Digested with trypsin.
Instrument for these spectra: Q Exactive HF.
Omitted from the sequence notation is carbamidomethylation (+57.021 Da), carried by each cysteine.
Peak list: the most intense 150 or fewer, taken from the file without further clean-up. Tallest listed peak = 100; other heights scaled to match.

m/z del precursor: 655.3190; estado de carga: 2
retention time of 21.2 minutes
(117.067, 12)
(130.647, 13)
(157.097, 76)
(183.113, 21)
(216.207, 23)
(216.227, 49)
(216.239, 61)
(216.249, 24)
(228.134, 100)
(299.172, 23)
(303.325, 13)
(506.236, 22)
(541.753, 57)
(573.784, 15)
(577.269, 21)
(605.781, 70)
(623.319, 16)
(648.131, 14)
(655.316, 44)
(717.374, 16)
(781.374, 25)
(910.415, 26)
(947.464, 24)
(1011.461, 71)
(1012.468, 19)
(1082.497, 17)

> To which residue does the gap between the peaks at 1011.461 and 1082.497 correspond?
Spacing 71.036 -> alanine (A), residue mass 71.037.

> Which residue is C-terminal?
That is lysine (K).

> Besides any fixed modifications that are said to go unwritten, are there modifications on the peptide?
Yes, the peptide has oxidation on M9.

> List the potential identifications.
VGAATETEM(+15.99)KEK
Match confidence: 99%

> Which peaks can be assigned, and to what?
y(6) (781.37), y(7) (910.42), y(8) (1011.46), y(8)^2 (506.24), y(9) (1082.50), y(9)^2 (541.75), y(10)^2 (577.27), y(11)^2 (605.78), b(2) (157.10), b(3) (228.13), b(4) (299.17), y(6)-64 (717.37), y(8)-64 (947.46), y(11)-64^2 (573.78), prec-64^2 (623.32), prec^2 (655.32), y(8) iso1 (1012.47)